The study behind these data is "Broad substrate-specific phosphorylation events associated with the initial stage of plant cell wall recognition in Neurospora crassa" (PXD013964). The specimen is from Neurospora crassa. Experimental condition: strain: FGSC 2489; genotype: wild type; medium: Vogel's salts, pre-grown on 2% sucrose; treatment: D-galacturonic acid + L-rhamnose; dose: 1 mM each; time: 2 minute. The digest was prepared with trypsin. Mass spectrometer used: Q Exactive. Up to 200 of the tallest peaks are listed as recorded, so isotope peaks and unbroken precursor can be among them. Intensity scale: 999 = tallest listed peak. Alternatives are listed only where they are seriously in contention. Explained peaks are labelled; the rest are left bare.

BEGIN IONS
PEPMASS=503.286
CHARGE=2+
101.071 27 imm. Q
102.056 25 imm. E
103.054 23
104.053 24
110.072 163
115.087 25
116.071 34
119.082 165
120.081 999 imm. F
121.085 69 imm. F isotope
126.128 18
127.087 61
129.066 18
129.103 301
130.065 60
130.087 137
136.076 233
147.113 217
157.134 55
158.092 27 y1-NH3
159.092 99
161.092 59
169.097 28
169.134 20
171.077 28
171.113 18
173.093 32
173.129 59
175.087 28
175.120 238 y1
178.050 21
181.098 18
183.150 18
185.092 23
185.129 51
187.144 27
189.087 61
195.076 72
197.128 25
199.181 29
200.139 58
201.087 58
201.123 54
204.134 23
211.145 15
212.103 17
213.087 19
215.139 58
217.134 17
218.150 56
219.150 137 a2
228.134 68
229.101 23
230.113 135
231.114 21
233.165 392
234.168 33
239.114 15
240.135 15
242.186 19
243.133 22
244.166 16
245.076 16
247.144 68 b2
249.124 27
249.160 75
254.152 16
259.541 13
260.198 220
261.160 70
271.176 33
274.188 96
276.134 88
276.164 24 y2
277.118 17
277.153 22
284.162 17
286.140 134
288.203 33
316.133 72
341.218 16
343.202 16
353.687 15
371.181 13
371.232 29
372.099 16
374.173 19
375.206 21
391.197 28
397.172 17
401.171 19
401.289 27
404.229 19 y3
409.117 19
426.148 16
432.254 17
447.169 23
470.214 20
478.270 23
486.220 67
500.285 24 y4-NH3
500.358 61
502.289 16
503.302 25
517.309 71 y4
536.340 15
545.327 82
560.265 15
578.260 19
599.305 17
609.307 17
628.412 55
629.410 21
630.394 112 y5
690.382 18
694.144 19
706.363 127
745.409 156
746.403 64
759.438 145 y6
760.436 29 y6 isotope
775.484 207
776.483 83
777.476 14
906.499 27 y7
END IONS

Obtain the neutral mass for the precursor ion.
By the relation M = (m/z − 1.00728) × 2, M is 1004.557 Da.

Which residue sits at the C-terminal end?
Arginine (R)

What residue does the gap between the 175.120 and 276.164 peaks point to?
It works out to 101.044, which fits threonine (T) (residue mass 101.048).

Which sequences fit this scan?
  VFEILQTR - probable

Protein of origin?
Zn(2)-C6 fungal-type domain-containing protein (NCU03120, V5IRK5), residues 146 to 153.